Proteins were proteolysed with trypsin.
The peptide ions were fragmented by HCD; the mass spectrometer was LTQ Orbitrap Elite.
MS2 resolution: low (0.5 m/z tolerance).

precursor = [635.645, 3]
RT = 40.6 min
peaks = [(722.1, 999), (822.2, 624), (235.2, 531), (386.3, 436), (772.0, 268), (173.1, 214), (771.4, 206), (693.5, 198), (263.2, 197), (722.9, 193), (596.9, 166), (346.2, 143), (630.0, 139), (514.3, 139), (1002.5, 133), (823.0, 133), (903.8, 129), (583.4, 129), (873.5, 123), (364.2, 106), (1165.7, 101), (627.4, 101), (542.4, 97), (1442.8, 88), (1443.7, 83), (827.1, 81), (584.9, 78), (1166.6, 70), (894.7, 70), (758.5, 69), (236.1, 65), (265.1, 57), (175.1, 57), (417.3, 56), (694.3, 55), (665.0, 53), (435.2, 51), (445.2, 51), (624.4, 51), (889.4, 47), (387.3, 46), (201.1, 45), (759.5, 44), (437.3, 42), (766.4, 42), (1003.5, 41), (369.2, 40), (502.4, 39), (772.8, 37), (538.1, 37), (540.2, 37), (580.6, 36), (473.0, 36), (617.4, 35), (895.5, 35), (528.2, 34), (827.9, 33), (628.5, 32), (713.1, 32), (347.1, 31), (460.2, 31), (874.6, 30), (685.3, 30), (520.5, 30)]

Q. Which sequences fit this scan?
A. VYTVGGYYEDMLKPNR
Certainty: 0.99

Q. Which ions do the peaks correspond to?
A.
ion	m/z
y(1)	175.1
a(2)	235.2
b(2)	263.2
b(3)-H2O	346.2
b(3)	364.2
y(3)-NH3	369.2
y(3)	386.3
y(3) 13C	387.3
y(7)++	437.3
b(4)-H2O	445.2
y(4)	514.3
y(9)++	583.4
y(5)	627.4
y(5) 13C	628.5
p-H2O+++	630.0
y(10)++	665.0
y(11)++	693.5
y(12)++	722.1
y(6)	758.5
y(6) 13C	759.5
y(13)++	771.4
y(14)++	822.2
y(7)	873.5
y(7) 13C	874.6
y(15)++	903.8
y(8)	1002.5
y(8) 13C	1003.5
y(9)	1165.7
y(9) 13C	1166.6
y(12)	1442.8
y(12) 13C	1443.7

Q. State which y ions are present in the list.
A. y1, y3, y4, y5, y6, y7, y8, y9, y10, y11, y12, y13, y14 and y15.

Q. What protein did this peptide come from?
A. DUF4340 domain-containing protein (Ccel_0298, B8I5A5, Ruminiclostridium cellulolyticum), residues 159 to 174.

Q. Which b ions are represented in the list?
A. b2 and b3.